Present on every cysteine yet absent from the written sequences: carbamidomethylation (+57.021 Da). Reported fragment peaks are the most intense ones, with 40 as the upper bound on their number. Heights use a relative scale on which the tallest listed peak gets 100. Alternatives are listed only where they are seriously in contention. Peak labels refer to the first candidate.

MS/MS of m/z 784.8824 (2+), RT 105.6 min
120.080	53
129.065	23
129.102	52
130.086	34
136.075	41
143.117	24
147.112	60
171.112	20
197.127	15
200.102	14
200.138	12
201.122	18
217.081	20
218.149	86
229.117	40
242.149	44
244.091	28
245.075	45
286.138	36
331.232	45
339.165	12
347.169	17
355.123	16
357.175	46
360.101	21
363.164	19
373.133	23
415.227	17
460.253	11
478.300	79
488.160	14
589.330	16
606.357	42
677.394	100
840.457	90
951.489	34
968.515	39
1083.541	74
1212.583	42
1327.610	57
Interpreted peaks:
147.112 → y1 +K
218.149 → y2 +A
331.232 → y3 +L
478.300 → y4 +F
606.357 → y5 +Q
677.394 → y6 +A
840.457 → y7 +Y
968.515 → y8 +Q
1083.541 → y9 +D
1212.583 → y10 +E
1327.610 → y11 +D
129.065 → b2 +AG
242.149 → b3 +L
357.175 → b4 +D
129.102 → y1-H2O
130.086 → y1-NH3
200.138 → y2-H2O
201.122 → y2-NH3
589.330 → y5-NH3
951.489 → y8-NH3
339.165 → b4-H2O
143.117 → int GL-CO
171.112 → int GL
200.102 → int AQ
217.081 → int DE-CO
229.117 → int LD
244.091 → int DQ
245.075 → int DE
286.138 → int GLD
347.169 → int AQF
355.123 → int EDQ-H2O
360.101 → int DED
363.164 → int QYA
373.133 → int EDQ
460.253 → int AQFL
488.160 → int DEDQ
120.080 → immonium F
136.075 → immonium Y
Possible peptides:
1. AGLDEDQYAQFLAK	99%
Monoisotopic mass: 1567.7518 Da
Error: -1.0 ppm
Intensity explained: 98%
Cleavages seen: 12 of 13
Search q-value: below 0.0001
Protein's organism: Sparus aurata
Measured neutral mass: 1567.750 Da

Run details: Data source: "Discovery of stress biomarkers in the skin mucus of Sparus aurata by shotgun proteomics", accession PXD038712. The sample was prepared from Sparus aurata. Sample conditions: material: skin mucus; treatment: hypoxia. Proteins were subjected to digestion with trypsin. MS instrument: Q Exactive.